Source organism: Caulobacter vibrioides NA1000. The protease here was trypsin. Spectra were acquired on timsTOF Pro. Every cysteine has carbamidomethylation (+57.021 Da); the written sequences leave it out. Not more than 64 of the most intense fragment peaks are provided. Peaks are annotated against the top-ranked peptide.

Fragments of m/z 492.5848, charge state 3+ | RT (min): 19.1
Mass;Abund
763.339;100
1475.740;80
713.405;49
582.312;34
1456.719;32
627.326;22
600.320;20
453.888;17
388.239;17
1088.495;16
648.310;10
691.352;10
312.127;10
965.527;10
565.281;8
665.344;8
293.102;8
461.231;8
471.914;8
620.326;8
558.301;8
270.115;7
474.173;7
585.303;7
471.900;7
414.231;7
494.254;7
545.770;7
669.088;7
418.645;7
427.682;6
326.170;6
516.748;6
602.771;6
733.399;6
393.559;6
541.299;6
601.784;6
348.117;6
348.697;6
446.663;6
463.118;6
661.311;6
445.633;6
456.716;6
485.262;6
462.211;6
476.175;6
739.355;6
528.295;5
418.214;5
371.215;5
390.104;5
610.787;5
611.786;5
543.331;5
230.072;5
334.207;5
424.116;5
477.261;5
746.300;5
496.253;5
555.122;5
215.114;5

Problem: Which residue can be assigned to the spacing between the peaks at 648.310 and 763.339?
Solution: The match is aspartate (D): gap 115.029, residue mass 115.027.

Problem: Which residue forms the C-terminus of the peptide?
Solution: Arginine, R.

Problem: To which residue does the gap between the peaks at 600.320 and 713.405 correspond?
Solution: The observed gap, 113.085, agrees with the residue mass of leucine or isoleucine (L/I), 113.084.

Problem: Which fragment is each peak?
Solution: int DLP = 326.170; y_6-17(2+) = 348.697; y_3-17 = 371.215; y_3 = 388.239; y_4-18 = 485.262; y_8(2+) = 496.253; y_5-18 = 582.312; y_5 = 600.320; y_10-18(2+) = 601.784; y_10(2+) = 610.787; b_5 = 648.310; y_6 = 713.405; b_6 = 763.339; b_9 = 1088.495; precursor = 1475.740

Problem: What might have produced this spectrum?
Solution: VRDNYDLPDGRR (prob. 0.99)

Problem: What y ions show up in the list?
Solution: y3, y5, y6, y8 and y10.

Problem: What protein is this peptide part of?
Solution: Putative phosphoribosylaminoimidazole-succinocarboxamide synthase 2 (purC2, Q9A3G2), residues 25 to 36.

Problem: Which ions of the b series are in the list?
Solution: b5, b6 and b9.